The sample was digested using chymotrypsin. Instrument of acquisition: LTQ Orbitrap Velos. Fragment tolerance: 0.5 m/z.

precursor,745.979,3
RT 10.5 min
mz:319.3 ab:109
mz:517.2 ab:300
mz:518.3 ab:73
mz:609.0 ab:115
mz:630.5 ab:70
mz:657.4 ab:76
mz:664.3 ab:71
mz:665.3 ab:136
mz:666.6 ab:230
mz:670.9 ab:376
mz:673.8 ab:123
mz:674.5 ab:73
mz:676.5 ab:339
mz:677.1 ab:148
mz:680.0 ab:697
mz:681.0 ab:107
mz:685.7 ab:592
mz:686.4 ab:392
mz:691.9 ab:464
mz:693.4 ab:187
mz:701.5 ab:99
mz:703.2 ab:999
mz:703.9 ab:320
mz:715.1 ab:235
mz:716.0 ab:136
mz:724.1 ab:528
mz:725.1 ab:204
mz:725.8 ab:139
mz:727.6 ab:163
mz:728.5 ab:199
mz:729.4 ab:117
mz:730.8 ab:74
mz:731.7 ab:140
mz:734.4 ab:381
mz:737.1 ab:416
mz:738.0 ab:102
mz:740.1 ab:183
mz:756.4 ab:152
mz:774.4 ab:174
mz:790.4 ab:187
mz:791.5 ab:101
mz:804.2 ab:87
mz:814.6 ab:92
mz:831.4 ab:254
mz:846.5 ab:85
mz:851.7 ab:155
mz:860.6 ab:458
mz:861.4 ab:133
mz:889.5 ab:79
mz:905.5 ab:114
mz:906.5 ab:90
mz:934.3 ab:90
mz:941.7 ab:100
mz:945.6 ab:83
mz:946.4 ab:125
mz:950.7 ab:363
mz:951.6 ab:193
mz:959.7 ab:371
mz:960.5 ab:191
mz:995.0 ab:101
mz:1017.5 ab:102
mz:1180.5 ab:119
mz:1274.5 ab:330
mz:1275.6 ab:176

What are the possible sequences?
EC[+57.0215]REGAAGPKC[+57.0215]DDC[+57.0215]LPTHY, firm, 99%

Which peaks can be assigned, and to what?
685.7: b18 3+, 724.1: b13 2+, 860.6: b15 2+, 959.7: b17 2+, 517.2: y4, 831.4: b8 or y15 2+, 666.6: b12 2+, 790.4: y6, 740.1: precursor-H2O 3+, 774.4: b7, 756.4: b7-H2O, 731.7: y12 2+, 1180.5: y9, 609.0: b11 2+, 905.5: y7, 319.3: y2, 791.5: y6 isotope, 804.2: b14 2+, 657.4: b12-H2O 2+, 518.3: y4 isotope, 630.5: y5

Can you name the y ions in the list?
y2, y4, y5, y6, y7, y9 and y12.

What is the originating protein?
Netrin-G2 (NTNG2, Q96CW9), residues 428 to 446.

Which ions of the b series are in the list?
b7, b11, b12, b13, b14, b15, b17 and b18.

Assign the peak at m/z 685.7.
The ion b18 3+ gives the peak at m/z 685.7; it corresponds to the first 18 residues (ECREGAAGPKCDDCLPTH), charge 3+.